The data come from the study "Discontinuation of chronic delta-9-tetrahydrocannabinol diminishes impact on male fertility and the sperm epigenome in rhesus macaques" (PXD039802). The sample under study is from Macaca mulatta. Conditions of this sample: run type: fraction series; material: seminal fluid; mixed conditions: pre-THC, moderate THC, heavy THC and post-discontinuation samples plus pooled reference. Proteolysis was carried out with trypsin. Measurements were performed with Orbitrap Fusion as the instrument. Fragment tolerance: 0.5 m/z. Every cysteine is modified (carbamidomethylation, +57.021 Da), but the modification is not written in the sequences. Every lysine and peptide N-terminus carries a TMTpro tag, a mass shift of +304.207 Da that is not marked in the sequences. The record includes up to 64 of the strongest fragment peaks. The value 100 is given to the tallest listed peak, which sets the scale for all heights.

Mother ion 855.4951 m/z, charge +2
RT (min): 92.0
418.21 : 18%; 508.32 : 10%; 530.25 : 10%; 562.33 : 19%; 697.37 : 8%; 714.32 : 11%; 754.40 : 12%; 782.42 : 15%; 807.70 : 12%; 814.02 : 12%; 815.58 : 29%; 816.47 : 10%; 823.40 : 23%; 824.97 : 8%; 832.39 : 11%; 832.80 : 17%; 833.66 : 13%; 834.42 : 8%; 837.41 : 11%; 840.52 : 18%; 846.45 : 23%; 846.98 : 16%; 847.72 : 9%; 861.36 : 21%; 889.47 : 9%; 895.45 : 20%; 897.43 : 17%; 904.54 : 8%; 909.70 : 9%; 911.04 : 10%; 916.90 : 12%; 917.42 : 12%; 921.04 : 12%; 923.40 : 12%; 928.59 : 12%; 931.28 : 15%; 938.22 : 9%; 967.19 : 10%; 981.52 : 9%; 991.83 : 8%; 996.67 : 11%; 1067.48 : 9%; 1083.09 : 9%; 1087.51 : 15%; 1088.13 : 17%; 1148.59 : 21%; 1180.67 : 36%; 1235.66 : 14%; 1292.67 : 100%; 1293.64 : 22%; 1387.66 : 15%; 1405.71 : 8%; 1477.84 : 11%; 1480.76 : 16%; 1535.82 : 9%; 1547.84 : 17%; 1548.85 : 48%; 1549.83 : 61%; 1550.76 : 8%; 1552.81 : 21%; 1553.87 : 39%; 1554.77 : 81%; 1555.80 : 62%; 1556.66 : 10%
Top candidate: LGSGYLTAIQNLR, probability 0.99
PTMs: only the fixed ones
Chemical formula: C70[13C]7H129N19[15N]2O22
Matched intensity: 35%
Fragment assignments:
418.21 : 18% b(1); 508.32 : 10% ?; 530.25 : 10% y(4); 562.33 : 19% b(3); 697.37 : 8% y(6)-NH3; 714.32 : 11% y(6); 754.40 : 12% a(5); 782.42 : 15% b(5); 807.70 : 12% ?; 814.02 : 12% ?; 815.58 : 29% y(7); 816.47 : 10% y(7) iso1; 823.40 : 23% ?; 824.97 : 8% ?; 832.39 : 11% ?; 832.80 : 17% ?; 833.66 : 13% ?; 834.42 : 8% ?; 837.41 : 11% ?; 840.52 : 18% ?; 846.45 : 23% p-H2O++; 846.98 : 16% ?; 847.72 : 9% ?; 861.36 : 21% ?; 889.47 : 9% ?; 895.45 : 20% b(6); 897.43 : 17% ?; 904.54 : 8% ?; 909.70 : 9% ?; 911.04 : 10% ?; 916.90 : 12% ?; 917.42 : 12% ?; 921.04 : 12% ?; 923.40 : 12% ?; 928.59 : 12% y(8); 931.28 : 15% ?; 938.22 : 9% ?; 967.19 : 10% ?; 981.52 : 9% ?; 991.83 : 8% ?; 996.67 : 11% b(7); 1067.48 : 9% b(8); 1083.09 : 9% ?; 1087.51 : 15% ?; 1088.13 : 17% ?; 1148.59 : 21% y(10); 1180.67 : 36% b(9); 1235.66 : 14% y(11); 1292.67 : 100% y(12); 1293.64 : 22% y(12) iso1; 1387.66 : 15% ?; 1405.71 : 8% b(11)-NH3; 1477.84 : 11% ?; 1480.76 : 16% ?; 1535.82 : 9% b(12); 1547.84 : 17% ?; 1548.85 : 48% ?; 1549.83 : 61% ?; 1550.76 : 8% ?; 1552.81 : 21% ?; 1553.87 : 39% ?; 1554.77 : 81% ?; 1555.80 : 62% ?; 1556.66 : 10% ?